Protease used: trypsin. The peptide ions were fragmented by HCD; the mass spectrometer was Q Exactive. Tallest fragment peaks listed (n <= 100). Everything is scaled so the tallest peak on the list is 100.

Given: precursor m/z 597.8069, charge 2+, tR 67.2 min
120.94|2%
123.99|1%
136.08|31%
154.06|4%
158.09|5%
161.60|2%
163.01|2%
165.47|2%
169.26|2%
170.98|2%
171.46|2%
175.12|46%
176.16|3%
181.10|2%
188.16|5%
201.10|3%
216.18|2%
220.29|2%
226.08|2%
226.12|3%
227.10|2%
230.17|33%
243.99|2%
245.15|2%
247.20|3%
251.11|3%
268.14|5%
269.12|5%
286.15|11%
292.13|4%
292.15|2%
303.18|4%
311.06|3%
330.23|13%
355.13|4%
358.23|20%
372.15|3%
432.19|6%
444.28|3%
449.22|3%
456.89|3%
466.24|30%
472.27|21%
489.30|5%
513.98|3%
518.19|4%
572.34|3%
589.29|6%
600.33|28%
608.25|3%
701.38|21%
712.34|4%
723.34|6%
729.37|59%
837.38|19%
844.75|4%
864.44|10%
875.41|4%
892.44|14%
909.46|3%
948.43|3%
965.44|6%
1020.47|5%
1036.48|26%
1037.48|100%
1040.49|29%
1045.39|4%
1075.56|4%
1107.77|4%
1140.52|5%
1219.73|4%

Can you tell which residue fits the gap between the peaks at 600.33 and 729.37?
The interval measures 129.04 and matches glutamate (E), residue mass 129.04.

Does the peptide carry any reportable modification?
Yes. To be listed: a TMT 6/10/11-plex tag on the N-terminus.

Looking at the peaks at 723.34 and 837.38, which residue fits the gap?
Gap 114.04: asparagine (N), residue mass 114.04.

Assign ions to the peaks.
175.12,y(1)
303.18,y(2)
466.24,y(3)
723.34,y(5)
837.38,y(6)
358.23,b(1)
472.27,b(2)
600.33,b(3)
729.37,b(4)
892.44,b(5)
158.09,y(1)-NH3
286.15,y(2)-NH3
449.22,y(3)-NH3
712.34,b(4)-NH3
875.41,b(5)-NH3
330.23,a(1)
444.28,a(2)
572.34,a(3)
701.38,a(4)
864.44,a(5)
589.29,p-NH3^2+
292.13,int. YQ
372.15,int. NQE
136.08,Imm-Y
230.17,tag ion

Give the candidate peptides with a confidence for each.
* [TMT6plex]-QNQEYQR [0.99]

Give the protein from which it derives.
Keratin, type I cytoskeletal 19 (KRT19, P08727), residues 359 to 365.

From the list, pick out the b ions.
b1, b2, b3, b4 and b5.